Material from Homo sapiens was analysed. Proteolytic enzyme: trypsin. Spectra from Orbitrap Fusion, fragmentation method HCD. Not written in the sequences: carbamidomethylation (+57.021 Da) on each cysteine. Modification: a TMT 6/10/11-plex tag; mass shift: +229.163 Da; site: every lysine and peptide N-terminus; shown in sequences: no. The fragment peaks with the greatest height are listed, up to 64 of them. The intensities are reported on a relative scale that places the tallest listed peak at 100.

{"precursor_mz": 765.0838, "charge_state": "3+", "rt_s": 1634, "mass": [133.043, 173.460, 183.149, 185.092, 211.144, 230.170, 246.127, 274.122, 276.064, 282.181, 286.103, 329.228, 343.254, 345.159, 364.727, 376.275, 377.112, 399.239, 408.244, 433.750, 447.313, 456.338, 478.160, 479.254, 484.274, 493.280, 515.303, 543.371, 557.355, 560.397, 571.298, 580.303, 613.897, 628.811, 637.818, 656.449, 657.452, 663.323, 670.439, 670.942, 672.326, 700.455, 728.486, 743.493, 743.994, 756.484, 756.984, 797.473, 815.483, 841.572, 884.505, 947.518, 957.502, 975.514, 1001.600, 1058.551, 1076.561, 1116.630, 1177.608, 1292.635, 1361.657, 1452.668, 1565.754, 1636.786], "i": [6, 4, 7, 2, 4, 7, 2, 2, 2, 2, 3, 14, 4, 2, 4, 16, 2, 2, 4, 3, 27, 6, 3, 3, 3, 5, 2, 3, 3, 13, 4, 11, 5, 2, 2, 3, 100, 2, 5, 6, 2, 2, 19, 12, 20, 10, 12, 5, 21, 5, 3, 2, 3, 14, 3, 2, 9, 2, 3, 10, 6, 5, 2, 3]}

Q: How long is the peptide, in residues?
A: A total of 17 residues.

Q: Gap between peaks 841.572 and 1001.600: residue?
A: The spacing of 160.028 matches cysteine (C) with carbamidomethylation, whose residue mass is 160.031.

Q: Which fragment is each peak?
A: imm. C(cam) at 133.043, PL-CO internal at 183.149, PL internal at 211.144, cleaved tag at 230.170, CL-CO internal at 246.127, CL internal at 274.122, N(deam)C internal at 276.064, LAP internal at 282.181, y4++ at 329.228, b1 at 343.254, CLA internal at 345.159, y1 at 376.275, TN(deam)C internal at 377.112, y2 at 447.313, b2 at 456.338, CTTN(deam) internal at 478.160, b3 at 543.371, y3 at 560.397, y4 at 657.452, y5 at 728.486, b6-H2O at 797.473, b6 at 815.483, y6 at 841.572, a7 at 947.518, b7-H2O at 957.502, b7 at 975.514, y7 at 1001.600, b8-H2O at 1058.551, b8 at 1076.561, y8 at 1116.630, b9 at 1177.608, b10 at 1292.635, b11 at 1452.668, b12 at 1565.754, b13 at 1636.786

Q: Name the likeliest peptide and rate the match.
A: IISNASCTTN(deam)CLAPLAK 0.99

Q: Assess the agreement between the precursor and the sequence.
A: A theoretical m/z of 765.0814 puts the error at +3.2 ppm.

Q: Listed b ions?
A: b1, b2, b3, b6, b7, b8, b9, b10, b11, b12 and b13.